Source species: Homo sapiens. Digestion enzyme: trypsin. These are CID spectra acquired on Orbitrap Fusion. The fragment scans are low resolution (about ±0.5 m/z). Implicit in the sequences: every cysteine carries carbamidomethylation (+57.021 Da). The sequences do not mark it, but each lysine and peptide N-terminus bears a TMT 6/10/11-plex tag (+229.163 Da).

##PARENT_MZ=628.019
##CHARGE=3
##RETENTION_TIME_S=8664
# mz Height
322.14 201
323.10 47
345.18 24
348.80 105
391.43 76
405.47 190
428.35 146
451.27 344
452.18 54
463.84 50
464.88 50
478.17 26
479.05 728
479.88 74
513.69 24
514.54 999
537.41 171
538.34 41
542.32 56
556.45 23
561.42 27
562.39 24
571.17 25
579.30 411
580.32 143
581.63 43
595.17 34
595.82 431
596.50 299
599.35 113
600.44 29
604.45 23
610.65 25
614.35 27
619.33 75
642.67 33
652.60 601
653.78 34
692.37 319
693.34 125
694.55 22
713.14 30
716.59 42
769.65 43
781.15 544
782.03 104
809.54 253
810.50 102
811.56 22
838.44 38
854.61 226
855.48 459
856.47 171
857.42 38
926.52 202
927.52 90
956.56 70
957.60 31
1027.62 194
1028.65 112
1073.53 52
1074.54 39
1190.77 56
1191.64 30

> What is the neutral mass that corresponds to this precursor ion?
(m/z − 1.00728) × 3 = 1881.035 Da.

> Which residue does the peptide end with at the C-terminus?
Residue: arginine (R).

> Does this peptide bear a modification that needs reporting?
No, nothing to report.

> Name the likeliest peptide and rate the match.
ALQGPLFAYIQEFR
Certainty: 0.99

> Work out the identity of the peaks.
322.14 y2, 451.27 y3, 579.30 y4, 692.37 y5, 855.48 y6, 428.35 y6++, 926.52 y7, 463.84 y7++, 1073.53 y8, 537.41 y8++, 542.32 b3, 599.35 b4, 348.80 b5++, 809.54 b6, 405.47 b6++, 956.56 b7, 479.05 b7++, 1027.62 b8, 514.54 b8++, 1190.77 b9, 595.82 b9++, 652.60 b10++, 716.59 b11++, 781.15 b12++, 854.61 b13++, 838.44 y6-NH3, 452.18 y3 M+1, 580.32 y4 M+1, 600.44 b4 M+1, 693.34 y5 M+1, 810.50 b6 M+1, 856.47 y6 M+1, 927.52 y7 M+1, 957.60 b7 M+1, 1028.65 b8 M+1, 1074.54 y8 M+1, 1191.64 b9 M+1

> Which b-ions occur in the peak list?
b3, b4, b5, b6, b7, b8, b9, b10, b11, b12 and b13.

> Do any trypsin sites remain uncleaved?
No, none.